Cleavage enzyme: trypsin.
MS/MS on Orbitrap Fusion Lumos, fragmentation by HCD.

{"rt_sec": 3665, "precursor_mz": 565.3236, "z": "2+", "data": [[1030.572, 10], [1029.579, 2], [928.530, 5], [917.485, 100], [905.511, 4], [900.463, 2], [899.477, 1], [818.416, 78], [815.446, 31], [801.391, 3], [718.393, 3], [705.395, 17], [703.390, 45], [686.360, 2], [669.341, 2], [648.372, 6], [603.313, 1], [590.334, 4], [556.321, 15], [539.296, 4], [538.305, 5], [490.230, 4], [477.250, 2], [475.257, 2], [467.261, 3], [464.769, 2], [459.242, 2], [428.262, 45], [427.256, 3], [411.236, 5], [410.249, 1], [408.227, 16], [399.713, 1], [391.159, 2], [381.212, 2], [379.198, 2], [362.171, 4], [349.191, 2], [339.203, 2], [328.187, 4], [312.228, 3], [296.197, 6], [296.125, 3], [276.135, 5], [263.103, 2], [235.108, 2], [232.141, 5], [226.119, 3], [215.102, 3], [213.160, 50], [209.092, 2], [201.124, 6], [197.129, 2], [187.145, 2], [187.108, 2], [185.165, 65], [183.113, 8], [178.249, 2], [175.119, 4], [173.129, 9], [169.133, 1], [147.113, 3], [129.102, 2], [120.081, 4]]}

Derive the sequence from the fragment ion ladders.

The 2+ precursor at m/z 565.3236 corresponds to a neutral mass of 1128.633 Da.

y ladder as read from the C-terminus, with water plus a proton (19.018) as the base:
y1 175.119: +156.101 = R
y2 232.141: +57.022 = G
y4 428.262: +196.121 = a gap consistent with P + V
y5 556.321: +128.059 = Q
y6 703.390: +147.069 = F
y7 818.416: +115.026 = D
y8 917.485: +99.069 = V
y9 1030.572: +113.087 = L/I
Interval from the last y ion to the full peptide (MH+): 99.07 = V

From the N-terminus, the b series, with one proton (1.007) as its origin:
b2 213.160: +212.153 = a gap consistent with L/I + V
b3 312.228: +99.068 = V
b4 427.256: +115.028 = D

Together the steps give VLVDFQ(196.121 Da)GR, with each open stretch written as its mass. L is written for L/I.

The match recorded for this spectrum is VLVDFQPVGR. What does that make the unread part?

The gap of 196.121 is PV, calculated 196.121.
Whole peptide: calculated 1128.629 Da, measured 1128.633.

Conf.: confident
What each peak is:
y1: 175.119
y2: 232.141
y4: 428.262
y5: 556.321
y6: 703.390
y7: 818.416
y8: 917.485
y8++: 459.242
y9: 1030.572
b2: 213.160
b3: 312.228
b4: 427.256
y4-H2O: 410.249
y4-NH3: 411.236
y5-NH3: 539.296
y6-NH3: 686.360
y7-NH3: 801.391
y8-H2O: 899.477
y8-NH3: 900.463
a2: 185.165
PV-CO internal: 169.133
VD-CO internal: 187.108
PV internal: 197.129
VD internal: 215.102
QP internal: 226.119
DF-CO internal: 235.108
DF internal: 263.103
FQ internal: 276.135
LVD internal: 328.187
VDF internal: 362.171
DFQ internal: 391.159
LVDF internal: 475.257
VDFQ internal: 490.230
imm F: 120.081
Likely interfering peptide: VTLPQLQAMK [z=2] - y1 147.113, b2 201.124, y3 349.191, y4 477.250, y5 590.334, y6 718.393, y7 815.446, y8 928.530, y9 1029.579